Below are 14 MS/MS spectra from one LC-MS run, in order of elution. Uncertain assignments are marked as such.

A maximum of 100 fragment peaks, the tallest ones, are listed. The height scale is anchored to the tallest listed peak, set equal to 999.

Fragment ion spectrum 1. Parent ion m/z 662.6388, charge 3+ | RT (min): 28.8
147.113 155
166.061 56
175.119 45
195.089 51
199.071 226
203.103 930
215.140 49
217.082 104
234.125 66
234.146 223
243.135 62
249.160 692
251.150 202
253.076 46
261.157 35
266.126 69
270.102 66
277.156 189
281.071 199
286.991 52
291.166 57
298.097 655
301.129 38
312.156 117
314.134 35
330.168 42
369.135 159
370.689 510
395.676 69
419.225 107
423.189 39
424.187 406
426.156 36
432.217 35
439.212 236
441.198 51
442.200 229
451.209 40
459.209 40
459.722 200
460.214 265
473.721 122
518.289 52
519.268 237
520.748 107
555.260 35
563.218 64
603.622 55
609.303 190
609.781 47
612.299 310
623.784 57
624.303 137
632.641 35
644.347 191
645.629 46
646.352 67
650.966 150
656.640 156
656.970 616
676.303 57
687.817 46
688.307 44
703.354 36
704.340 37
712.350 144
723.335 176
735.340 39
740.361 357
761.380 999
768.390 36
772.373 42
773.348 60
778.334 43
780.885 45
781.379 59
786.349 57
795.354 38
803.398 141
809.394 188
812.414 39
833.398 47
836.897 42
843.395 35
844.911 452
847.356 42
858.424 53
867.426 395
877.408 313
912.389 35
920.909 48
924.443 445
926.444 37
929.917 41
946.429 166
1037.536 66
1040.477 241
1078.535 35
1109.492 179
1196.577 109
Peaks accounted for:
mz,ion
147.113,y1+
234.146,y2+
612.299,y6+
740.361,y7+
370.689,y7++
877.408,y8+
439.212,y8++
1040.477,y9+
520.748,y9++
1196.577,y11+
712.350,y13++
780.885,y14++
809.394,y15++
844.911,y16++
298.097,b2+
369.135,b3+
426.156,b4+
563.218,b5+
676.303,b6+
395.676,b7++
847.356,b8+
424.187,b8++
946.429,b9+
473.721,b9++
1109.492,b10+
555.260,b10++
623.784,b11++
687.817,b12++
795.354,b15++
723.335,y7-NH3+
703.354,y13-H2O++
772.373,y14-NH3++
786.349,b15-H2O++
270.102,a2+
656.640,precursor-H2O+++
656.970,precursor-NH3+++
195.089,internal GH
251.150,internal HL
266.126,internal HQ
301.129,internal YH
Peptide: C[+57.0215]HAGHLNGVYHQGGTYSK
Match confidence: 0.99
Modified residues: carbamidomethylation on C1 | Calculated monoisotopic mass: 1984.8962 Da | Organism: Mus musculus | Order taken from the database: C1-H2, G13-T15

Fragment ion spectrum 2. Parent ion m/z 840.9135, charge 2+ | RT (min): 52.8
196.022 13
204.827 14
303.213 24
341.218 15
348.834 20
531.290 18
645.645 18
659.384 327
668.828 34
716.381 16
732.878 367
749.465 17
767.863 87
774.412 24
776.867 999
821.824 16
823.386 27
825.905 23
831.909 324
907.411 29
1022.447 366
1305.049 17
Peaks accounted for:
mz,ion
303.213,y2+
659.384,y6+
774.412,y7+
732.878,y12++
907.411,b7+
1022.447,b8+
767.863,b13++
831.909,precursor-H2O++
Peptide: SEYRELEDGGLERK
Match confidence: 0.90
Modified residues: none | Calculated monoisotopic mass: 1679.8115 Da | Organism: Mus musculus | Order taken from the database: S1-E2, Y3-E7, G9-E12

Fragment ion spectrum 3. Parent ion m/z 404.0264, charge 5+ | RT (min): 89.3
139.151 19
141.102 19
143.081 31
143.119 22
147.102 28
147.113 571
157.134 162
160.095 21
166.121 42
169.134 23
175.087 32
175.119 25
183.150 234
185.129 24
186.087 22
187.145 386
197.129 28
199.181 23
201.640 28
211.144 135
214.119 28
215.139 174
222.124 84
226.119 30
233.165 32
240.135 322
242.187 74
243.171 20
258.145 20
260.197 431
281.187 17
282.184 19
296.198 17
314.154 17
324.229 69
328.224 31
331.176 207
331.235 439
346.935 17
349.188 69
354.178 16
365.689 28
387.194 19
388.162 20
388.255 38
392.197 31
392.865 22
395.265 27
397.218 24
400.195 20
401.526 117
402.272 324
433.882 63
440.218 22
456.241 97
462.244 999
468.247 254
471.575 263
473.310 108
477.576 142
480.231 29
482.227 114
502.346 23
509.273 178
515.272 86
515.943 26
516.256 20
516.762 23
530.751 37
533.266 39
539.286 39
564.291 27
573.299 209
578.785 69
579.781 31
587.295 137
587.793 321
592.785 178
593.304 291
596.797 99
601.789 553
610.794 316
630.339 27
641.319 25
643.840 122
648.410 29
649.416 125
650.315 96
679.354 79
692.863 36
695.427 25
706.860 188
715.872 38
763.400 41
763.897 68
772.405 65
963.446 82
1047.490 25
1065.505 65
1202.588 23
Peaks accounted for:
mz,ion
147.113,y1+
260.197,y2+
331.235,y3+
166.121,y3++
402.272,y4+
201.640,y4++
473.310,y5+
258.145,b2+
610.794,b10++
477.576,b12+++
772.405,b13++
515.272,b13+++
242.187,y2-H2O+
243.171,y2-NH3+
240.135,b2-H2O+
593.304,b5-H2O+
365.689,b6-H2O++
1065.505,b9-H2O+
533.266,b9-H2O++
601.789,b10-H2O++
650.315,b11-H2O++
706.860,b12-H2O++
763.400,b13-H2O++
763.897,b13-NH3++
143.081,internal AA
157.134,internal LA-CO
183.150,internal PL-CO
185.129,internal LA
211.144,internal PL
214.119,internal AAA
226.119,internal PQ
324.229,internal PLL
354.178,internal PQQ
395.265,internal PLLA
Peptide: EKPQQHSFTHPLLAAALK
Match confidence: 0.90
Modified residues: none | Calculated monoisotopic mass: 2015.0952 Da | Organism: Mus musculus | Order taken from the database: E1-K2, P3-H10, P11-L12

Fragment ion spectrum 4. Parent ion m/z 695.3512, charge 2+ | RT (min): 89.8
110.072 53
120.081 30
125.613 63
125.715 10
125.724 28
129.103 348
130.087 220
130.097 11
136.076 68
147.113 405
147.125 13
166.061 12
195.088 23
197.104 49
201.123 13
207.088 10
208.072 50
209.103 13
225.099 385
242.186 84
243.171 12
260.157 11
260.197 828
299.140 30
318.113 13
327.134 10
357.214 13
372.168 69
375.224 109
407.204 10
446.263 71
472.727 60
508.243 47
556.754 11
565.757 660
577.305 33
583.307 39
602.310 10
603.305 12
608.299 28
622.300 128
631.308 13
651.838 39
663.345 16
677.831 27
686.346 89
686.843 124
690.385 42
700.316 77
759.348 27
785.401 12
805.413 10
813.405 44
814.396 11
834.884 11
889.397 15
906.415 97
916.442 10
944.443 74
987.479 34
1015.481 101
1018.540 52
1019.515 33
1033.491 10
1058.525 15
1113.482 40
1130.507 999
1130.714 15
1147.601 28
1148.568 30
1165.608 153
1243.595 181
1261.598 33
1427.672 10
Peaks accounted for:
mz,ion
147.113,y1+
260.197,y2+
375.224,y3+
446.263,y4+
577.305,y5+
690.385,y6+
805.413,y7+
1018.540,y9+
1165.608,y10+
583.307,y10++
651.838,y11++
225.099,b2+
372.168,b3+
700.316,b6+
813.405,b7+
407.204,b7++
944.443,b8+
472.727,b8++
1015.481,b9+
508.243,b9++
1130.507,b10+
565.757,b10++
1243.595,b11+
622.300,b11++
129.103,y1-H2O+
130.087,y1-NH3+
242.186,y2-H2O+
243.171,y2-NH3+
357.214,y3-H2O+
1147.601,y10-H2O+
207.088,b2-H2O+
1113.482,b10-NH3+
556.754,b10-H2O++
197.104,a2+
916.442,a8+
987.479,a9+
686.346,precursor-H2O++
686.843,precursor-NH3++
318.113,internal MAD
110.072,H immonium
120.081,F immonium
Peptide: SHFGRDLMADLK
Match confidence: 0.99
Modified residues: none | Calculated monoisotopic mass: 1388.6871 Da | Order taken from the database: G4-R5

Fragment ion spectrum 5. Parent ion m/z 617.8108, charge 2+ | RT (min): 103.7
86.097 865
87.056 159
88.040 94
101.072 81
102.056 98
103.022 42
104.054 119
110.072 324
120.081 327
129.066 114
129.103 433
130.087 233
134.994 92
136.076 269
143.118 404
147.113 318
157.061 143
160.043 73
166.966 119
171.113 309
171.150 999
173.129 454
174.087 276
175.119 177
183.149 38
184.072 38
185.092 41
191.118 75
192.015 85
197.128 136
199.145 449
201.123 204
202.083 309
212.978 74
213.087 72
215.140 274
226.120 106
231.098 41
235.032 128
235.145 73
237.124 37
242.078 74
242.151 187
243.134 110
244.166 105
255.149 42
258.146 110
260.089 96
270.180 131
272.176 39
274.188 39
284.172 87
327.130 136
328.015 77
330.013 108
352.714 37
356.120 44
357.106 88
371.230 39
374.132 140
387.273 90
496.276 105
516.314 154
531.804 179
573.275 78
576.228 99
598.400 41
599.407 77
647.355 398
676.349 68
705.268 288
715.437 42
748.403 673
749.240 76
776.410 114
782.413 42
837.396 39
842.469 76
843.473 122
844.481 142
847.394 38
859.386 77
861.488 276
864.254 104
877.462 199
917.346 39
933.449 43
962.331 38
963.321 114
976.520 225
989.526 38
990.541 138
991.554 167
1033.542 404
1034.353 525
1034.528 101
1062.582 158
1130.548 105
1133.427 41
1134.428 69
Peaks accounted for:
mz,ion
175.119,y1+
274.188,y2+
387.273,y3+
516.314,y4+
647.355,y5+
748.403,y6+
861.488,y7+
976.520,y8+
1033.542,y9+
202.083,b2+
374.132,b4+
843.473,y7-H2O+
184.072,b2-H2O+
242.078,b3-NH3+
356.120,b4-H2O+
357.106,b4-NH3+
87.056,a1+
174.087,a2+
260.089,internal SGD
86.097,L/I immonium
88.040,D immonium
102.056,E immonium
104.054,M immonium
Peptide: NSGDLTMEIVR
Match confidence: 0.99
Modified residues: none | Calculated monoisotopic mass: 1233.6023 Da | Order taken from the database: N1-S2

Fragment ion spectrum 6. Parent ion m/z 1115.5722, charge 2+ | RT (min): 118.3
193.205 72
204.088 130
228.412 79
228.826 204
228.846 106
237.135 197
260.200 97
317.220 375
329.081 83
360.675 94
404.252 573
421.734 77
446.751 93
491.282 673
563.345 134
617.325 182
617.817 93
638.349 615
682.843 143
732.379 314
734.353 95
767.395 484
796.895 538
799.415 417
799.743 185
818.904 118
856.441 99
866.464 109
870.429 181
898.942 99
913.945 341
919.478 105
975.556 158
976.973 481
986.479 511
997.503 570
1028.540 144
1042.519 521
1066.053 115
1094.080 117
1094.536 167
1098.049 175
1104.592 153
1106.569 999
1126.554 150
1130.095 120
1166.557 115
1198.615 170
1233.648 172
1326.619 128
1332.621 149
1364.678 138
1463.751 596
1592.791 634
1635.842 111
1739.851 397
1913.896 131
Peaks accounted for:
mz,ion
260.200,y2+
317.220,y3+
404.252,y4+
491.282,y5+
638.349,y6+
767.395,y7+
866.464,y8+
997.503,y9+
1126.554,y10+
1326.619,y12+
1066.053,y19++
237.135,b2+
563.345,b5+
975.556,b9+
1104.592,b10+
1233.648,b11+
617.325,b11++
1364.678,b12+
682.843,b12++
1463.751,b13+
732.379,b13++
1592.791,b14+
796.895,b14++
1739.851,b15+
870.429,b15++
913.945,b16++
1913.896,b17+
1042.519,b19++
976.973,b18-H2O++
1106.569,precursor-H2O++
Peptide: VHGLRNVQAEEMVEFSSGLK
Match confidence: 0.99
Modified residues: none | Calculated monoisotopic mass: 2229.1212 Da | Organism: Mus musculus | Order taken from the database: G3-R5, N6-Q8

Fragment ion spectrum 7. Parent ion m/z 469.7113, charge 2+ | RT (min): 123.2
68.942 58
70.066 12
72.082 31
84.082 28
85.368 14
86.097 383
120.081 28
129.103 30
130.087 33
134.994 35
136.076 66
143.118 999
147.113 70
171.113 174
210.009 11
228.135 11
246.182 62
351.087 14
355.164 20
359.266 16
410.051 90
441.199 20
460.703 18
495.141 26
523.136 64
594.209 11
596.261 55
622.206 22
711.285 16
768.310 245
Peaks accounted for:
mz,ion
147.113,y1+
768.310,y6+
441.199,y7++
171.113,b2+
129.103,y1-H2O+
130.087,y1-NH3+
143.118,a2+
460.703,precursor-H2O++
84.082,K-NH3 immonium
86.097,L/I immonium
Peptide: GLM[+15.9949]ESEEK
Match confidence: 0.90
Modified residues: oxidation on M3 | Calculated monoisotopic mass: 937.4063 Da | Organism: Mus musculus | Order taken from the database: M3-E7

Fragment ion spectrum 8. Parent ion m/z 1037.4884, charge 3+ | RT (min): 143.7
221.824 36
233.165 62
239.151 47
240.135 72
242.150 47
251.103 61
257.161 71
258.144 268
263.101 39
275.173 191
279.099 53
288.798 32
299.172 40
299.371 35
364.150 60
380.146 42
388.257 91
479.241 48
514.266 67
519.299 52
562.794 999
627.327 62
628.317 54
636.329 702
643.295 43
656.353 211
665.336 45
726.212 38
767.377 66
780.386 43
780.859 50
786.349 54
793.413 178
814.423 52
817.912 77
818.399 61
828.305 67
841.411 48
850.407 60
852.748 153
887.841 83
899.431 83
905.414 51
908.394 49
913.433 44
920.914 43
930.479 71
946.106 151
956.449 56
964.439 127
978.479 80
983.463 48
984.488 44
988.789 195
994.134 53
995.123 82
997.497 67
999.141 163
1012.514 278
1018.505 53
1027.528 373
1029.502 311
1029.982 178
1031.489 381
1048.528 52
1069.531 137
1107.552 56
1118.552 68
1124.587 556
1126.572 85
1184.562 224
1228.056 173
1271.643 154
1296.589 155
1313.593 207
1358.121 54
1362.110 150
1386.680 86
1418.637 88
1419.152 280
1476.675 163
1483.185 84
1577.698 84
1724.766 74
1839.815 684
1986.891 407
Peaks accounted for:
mz,ion
275.173,y2+
388.257,y3+
519.299,y4+
656.353,y5+
793.413,y6+
930.479,y7+
1027.528,y8+
514.266,y8++
1124.587,y9+
562.794,y9++
1271.643,y10+
636.329,y10++
1386.680,y11+
767.377,y12++
817.912,y13++
999.141,y24+++
279.099,b2+
380.146,b3+
786.349,b6+
899.431,b7+
1012.514,b8+
1069.531,b9+
1184.562,b10+
1313.593,b11+
1476.675,b12+
1577.698,b13+
1724.766,b14+
1839.815,b15+
1986.891,b16+
1228.056,b20++
1296.589,b21++
1362.110,b22++
1418.637,b23++
257.161,y2-H2O+
258.144,y2-NH3+
913.433,y7-NH3+
1107.552,y9-NH3+
780.859,b13-NH3++
251.103,a2+
1031.489,precursor-H2O+++
242.150,internal IQ
263.101,internal FD
364.150,internal TFD
479.241,internal FPPH
Peptide: DYTYSRLLGDEYTFDFPPHHHMIQK
Match confidence: 0.99
Modified residues: none | Calculated monoisotopic mass: 3109.4392 Da | Organism: Mus musculus | Order taken from the database: Y4-R6, Q24-K25

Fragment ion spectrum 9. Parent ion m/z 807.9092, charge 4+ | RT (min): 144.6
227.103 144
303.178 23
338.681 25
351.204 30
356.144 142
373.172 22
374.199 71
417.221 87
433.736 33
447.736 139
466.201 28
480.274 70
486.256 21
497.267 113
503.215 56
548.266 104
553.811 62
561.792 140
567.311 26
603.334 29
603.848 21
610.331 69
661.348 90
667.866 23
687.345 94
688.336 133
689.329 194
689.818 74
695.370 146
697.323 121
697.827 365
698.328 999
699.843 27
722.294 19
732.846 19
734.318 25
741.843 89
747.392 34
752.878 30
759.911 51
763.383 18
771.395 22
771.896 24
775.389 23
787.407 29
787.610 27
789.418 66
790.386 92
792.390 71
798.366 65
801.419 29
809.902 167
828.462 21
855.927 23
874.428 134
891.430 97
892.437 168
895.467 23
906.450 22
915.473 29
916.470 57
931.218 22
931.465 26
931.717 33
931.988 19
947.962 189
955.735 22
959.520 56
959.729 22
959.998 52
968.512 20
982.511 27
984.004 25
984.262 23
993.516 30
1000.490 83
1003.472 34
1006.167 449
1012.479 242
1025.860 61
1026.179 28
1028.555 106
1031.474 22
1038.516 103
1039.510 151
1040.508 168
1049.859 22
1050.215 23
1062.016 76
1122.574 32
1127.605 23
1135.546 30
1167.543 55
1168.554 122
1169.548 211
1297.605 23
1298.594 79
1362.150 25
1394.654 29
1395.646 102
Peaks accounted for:
mz,ion
351.204,y3+
567.311,y11++
695.370,y14++
752.878,y15++
809.902,y16++
874.428,y17++
947.962,y18++
1012.479,y19++
1062.016,y20++
1135.546,y21++
1006.167,y28+++
480.274,b9++
553.811,b10++
603.334,b11++
667.866,b12++
1003.472,y19-H2O++
1039.510,b19-H2O++
Peptide: LVPGRHDIAFVEFENDGQAGAARDALQGFK
Match confidence: 0.90
Modified residues: none | Calculated monoisotopic mass: 3227.6112 Da | Organism: Mus musculus | Order taken from the database: L1-V2, P3-A9, G17-A19, G20-Q27, G28-K30
Probable co-eluting peptide: MSPEEFTEIMNQR (2+, m/z 806.36): y2+ 303.178, y3+ 417.221, y4+ 548.266, y5+ 661.348, y6+ 790.386, y9+ 1167.543

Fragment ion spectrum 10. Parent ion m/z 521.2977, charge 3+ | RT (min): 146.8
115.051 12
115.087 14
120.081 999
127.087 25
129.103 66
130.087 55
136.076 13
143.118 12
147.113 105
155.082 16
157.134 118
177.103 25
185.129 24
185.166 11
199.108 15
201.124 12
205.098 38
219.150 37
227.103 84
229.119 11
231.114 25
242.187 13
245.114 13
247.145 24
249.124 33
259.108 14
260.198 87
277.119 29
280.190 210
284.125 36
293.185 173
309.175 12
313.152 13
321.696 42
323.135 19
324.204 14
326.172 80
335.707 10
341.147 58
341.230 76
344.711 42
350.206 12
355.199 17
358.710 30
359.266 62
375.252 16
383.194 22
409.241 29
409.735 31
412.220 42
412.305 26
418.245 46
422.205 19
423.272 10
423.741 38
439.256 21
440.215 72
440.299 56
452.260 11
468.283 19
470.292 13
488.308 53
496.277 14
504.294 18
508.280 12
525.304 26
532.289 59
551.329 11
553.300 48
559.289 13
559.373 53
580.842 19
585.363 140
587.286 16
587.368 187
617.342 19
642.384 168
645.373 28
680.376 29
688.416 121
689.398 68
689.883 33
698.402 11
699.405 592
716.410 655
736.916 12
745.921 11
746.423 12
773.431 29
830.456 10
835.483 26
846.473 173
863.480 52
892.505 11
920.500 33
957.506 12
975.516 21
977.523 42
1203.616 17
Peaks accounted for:
mz,ion
147.113,y1+
260.198,y2+
359.266,y3+
488.308,y4+
585.363,y5+
293.185,y5++
642.384,y6+
321.696,y6++
699.405,y7+
350.206,y7++
846.473,y8+
423.741,y8++
975.516,y9+
745.921,y13++
185.129,b2+
341.230,b3+
440.299,b4+
587.368,b5+
716.410,b6+
358.710,b6++
863.480,b7+
920.500,b8+
977.523,b9+
1203.616,b11+
129.103,y1-H2O+
130.087,y1-NH3+
242.187,y2-H2O+
957.506,y9-H2O+
680.376,y12-H2O++
736.916,y13-H2O++
324.204,b3-NH3+
423.272,b4-NH3+
698.402,b6-H2O+
157.134,a2+
412.305,a4+
559.373,a5+
688.416,a6+
835.483,a7+
892.505,a8+
115.051,internal GG
127.087,internal GP-CO
155.082,internal GP
177.103,internal FG-CO
199.108,internal PE-CO
201.124,internal EV-CO
205.098,internal FG
219.150,internal VF-CO
227.103,internal PE
229.119,internal EV
247.145,internal VF
249.124,internal FE-CO
259.108,internal FE-H2O
277.119,internal FE
284.125,internal GPE
326.172,internal PEV
341.147,internal GGPE
383.194,internal GPEV
439.256,internal PEVL
532.289,internal RVFE
120.081,F immonium
746.423,y13++ M+1
Peptide: AIRVFEFGGPEVLK
Match confidence: 0.99
Modified residues: none | Calculated monoisotopic mass: 1560.8664 Da | Organism: Mus musculus | Order taken from the database: none

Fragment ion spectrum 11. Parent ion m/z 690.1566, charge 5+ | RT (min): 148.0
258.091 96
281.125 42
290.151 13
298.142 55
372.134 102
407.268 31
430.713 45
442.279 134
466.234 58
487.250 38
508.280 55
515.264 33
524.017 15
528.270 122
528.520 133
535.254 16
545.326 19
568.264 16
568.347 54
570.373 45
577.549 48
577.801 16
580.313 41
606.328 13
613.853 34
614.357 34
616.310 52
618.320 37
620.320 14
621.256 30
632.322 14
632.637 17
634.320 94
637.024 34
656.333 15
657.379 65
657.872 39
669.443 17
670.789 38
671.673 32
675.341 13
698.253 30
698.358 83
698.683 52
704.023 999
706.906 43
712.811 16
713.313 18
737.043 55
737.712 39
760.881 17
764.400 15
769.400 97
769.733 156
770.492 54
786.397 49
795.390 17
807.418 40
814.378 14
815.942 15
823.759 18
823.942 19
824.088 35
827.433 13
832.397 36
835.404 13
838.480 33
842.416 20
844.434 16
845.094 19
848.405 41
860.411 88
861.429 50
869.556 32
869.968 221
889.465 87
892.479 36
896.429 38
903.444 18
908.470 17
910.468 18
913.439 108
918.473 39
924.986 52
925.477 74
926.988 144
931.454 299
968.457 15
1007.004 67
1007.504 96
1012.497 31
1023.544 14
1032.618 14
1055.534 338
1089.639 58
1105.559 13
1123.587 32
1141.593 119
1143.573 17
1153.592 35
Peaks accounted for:
mz,ion
442.279,y4+
570.373,y5+
669.443,y6+
770.492,y7+
869.556,y8+
1032.618,y9+
1089.639,y10+
545.326,y10++
613.853,y11++
657.379,y12++
706.906,y13++
869.968,y16++
580.313,y16+++
926.988,y17++
618.320,y17+++
1007.004,y18++
671.673,y18+++
1055.534,y19++
704.023,y19+++
737.043,y20+++
1153.592,y21++
769.400,y21+++
487.250,b5+
634.320,b6+
860.411,b8+
931.454,b9+
1141.593,b11+
918.473,y17-NH3++
616.310,b6-H2O+
842.416,b8-H2O+
913.439,b9-H2O+
1123.587,b11-H2O+
606.328,a6+
258.091,internal PC[+57.0215]
298.142,internal PEA
372.134,internal PC[+57.0215]N
407.268,internal PLPV
508.280,internal PEAPL
698.253,internal PC[+57.0215]NPND
614.357,y11++ M+1
769.733,y21+++ M+1
1007.504,y18++ M+1
Peptide: VTGTQFPEAPLPVPC[+57.0215]NPNDVSHGYVTVKPGIR
Match confidence: 0.99
Modified residues: carbamidomethylation on C15 | Calculated monoisotopic mass: 3445.7453 Da | Organism: Mus musculus | Order taken from the database: V1-Q5, P7-E8, P10-L11, P17-D19, P29-R32

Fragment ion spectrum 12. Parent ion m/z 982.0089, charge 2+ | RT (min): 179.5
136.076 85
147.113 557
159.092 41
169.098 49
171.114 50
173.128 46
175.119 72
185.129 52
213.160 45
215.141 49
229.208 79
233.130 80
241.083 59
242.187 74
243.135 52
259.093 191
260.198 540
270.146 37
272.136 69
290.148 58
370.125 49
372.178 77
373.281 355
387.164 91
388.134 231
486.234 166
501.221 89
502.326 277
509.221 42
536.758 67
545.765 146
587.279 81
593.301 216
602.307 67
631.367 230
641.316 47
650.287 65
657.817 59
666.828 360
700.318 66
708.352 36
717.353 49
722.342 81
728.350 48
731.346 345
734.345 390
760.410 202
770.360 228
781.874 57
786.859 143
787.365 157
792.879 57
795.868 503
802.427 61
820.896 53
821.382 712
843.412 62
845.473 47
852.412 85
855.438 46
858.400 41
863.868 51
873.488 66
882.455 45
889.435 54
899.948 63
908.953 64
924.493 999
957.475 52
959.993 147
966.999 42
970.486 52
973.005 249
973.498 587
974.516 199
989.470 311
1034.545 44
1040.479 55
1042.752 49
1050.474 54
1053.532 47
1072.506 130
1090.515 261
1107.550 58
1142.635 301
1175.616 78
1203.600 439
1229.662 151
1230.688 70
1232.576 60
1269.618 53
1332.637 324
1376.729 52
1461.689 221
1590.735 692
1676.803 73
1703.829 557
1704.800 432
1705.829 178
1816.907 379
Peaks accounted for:
mz,ion
147.113,y1+
260.198,y2+
373.281,y3+
502.326,y4+
631.367,y5+
760.410,y6+
873.488,y7+
1142.635,y10+
1229.662,y11+
1376.729,y12+
924.493,y16++
272.136,b2+
387.164,b3+
486.234,b4+
587.279,b5+
734.345,b6+
821.382,b7+
989.470,b9+
1090.515,b10+
545.765,b10++
1203.600,b11+
602.307,b11++
1332.637,b12+
666.828,b12++
1461.689,b13+
731.346,b13++
1590.735,b14+
795.868,b14++
1703.829,b15+
852.412,b15++
1816.907,b16+
908.953,b16++
242.187,y2-H2O+
1072.506,b10-H2O+
536.758,b10-H2O++
593.301,b11-H2O++
657.817,b12-H2O++
722.342,b13-H2O++
786.859,b14-H2O++
787.365,b14-NH3++
843.412,b15-H2O++
899.948,b16-H2O++
1175.616,a11+
973.005,precursor-H2O++
973.498,precursor-NH3++
169.098,internal PA
215.141,internal TI
241.083,internal EE-H2O
243.135,internal IE
259.093,internal EE
270.146,internal PAT
370.125,internal EEE-H2O
372.178,internal IEE
388.134,internal EEE
501.221,internal IEEE
641.316,internal PATIEE
Peptide: DRDVTFSPATIEEELIK
Match confidence: 0.99
Modified residues: none | Calculated monoisotopic mass: 1961.9946 Da | Organism: Mus musculus | Order taken from the database: P8-A9

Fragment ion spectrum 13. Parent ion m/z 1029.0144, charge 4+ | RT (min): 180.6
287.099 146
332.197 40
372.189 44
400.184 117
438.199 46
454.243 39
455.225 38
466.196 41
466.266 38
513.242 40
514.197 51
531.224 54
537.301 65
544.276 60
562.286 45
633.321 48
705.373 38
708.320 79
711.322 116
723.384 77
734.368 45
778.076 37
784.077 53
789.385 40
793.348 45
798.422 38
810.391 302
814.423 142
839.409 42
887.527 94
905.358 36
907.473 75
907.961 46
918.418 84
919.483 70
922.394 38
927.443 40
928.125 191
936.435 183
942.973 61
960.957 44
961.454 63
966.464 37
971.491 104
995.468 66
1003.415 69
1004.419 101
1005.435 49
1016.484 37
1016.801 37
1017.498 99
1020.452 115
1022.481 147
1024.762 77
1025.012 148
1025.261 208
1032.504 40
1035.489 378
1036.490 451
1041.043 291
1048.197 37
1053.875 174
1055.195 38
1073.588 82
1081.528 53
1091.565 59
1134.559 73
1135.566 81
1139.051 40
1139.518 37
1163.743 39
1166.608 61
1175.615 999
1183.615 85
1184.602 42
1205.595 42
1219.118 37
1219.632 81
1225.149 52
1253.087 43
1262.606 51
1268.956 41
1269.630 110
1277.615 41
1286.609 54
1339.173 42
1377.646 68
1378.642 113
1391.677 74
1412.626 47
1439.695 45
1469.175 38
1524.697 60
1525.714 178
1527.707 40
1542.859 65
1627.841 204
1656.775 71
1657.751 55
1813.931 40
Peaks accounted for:
mz,ion
919.483,y16++
1439.695,b13+
839.409,b15++
960.957,b17++
1017.498,b18++
1081.528,b19++
1055.195,b29+++
1262.606,y10-NH3+
723.384,y12-H2O++
1022.481,b9-NH3+
1024.762,precursor-NH3++++
961.454,b17++ M+1
1025.012,precursor-NH3++++ M+1
1025.261,precursor-NH3++++ M+2
Peptide: [-17.0265]-QVVSRDLEEETGLHTGWIQNGGLFIASNQQRLNEYK
Match confidence: 0.60

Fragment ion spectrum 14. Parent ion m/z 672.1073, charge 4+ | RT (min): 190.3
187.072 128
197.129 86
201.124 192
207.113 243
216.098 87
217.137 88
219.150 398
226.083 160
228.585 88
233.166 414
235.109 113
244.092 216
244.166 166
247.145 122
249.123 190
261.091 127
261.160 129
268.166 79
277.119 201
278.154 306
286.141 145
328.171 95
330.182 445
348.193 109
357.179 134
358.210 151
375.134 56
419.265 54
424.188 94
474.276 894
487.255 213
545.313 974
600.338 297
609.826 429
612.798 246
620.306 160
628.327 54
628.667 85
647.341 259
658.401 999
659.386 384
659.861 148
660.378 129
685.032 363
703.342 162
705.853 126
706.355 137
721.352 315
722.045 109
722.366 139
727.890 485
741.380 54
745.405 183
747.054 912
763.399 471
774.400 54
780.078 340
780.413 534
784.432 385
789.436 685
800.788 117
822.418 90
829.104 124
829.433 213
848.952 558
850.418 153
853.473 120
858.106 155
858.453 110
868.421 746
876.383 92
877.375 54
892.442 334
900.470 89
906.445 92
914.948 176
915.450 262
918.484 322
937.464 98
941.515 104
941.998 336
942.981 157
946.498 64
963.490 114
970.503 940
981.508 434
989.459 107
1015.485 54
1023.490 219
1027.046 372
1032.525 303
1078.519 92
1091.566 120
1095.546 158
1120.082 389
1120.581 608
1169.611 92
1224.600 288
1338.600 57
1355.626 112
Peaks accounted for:
mz,ion
609.826,y10++
727.890,y12++
784.432,y13++
848.952,y14++
941.998,y15++
628.327,y15+++
970.503,y16++
647.341,y16+++
1027.046,y17++
685.032,y17+++
1091.566,y18++
1120.082,y19++
747.054,y19+++
1169.611,y20++
780.078,y20+++
829.104,y21+++
858.106,y22+++
201.124,b2+
348.193,b3+
330.182,b3-H2O+
286.141,internal VGE
357.179,internal GELG
628.667,y15+++ M+1
780.413,y20+++ M+1
829.433,y21+++ M+1
1120.581,y19++ M+1
Peptide: LSFVGELGWELHVPRASC[+57.0215]LPVYR
Match confidence: 0.99
Modified residues: carbamidomethylation on C18 | Calculated monoisotopic mass: 2684.3897 Da | Organism: Mus musculus | Order taken from the database: H12-V13, P14-R23
Probable co-eluting peptide: KAGFSETFLNEMIAPVMK (3+, m/z 671.68): y2+ 278.154, y4+ 474.276, y5+ 545.313, b6+ 620.306, y6+ 658.401, b7+ 721.352, y7+ 789.436, b8+ 868.421, y8+ 918.484, b9+ 981.508, y9+ 1032.525, b10+ 1095.546, b11+ 1224.600, b12+ 1355.626

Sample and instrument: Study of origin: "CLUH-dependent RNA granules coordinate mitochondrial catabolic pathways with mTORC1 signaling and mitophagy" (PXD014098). Organism(s): Mus musculus. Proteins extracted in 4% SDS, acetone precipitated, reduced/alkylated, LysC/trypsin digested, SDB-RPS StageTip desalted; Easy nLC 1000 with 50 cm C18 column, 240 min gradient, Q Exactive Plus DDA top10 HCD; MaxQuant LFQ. Recorded for this sample: material: primary hepatocytes; genotype: liver-specific Cluh knockout. The sample was digested using trypsin. Peptides were fragmented with HCD.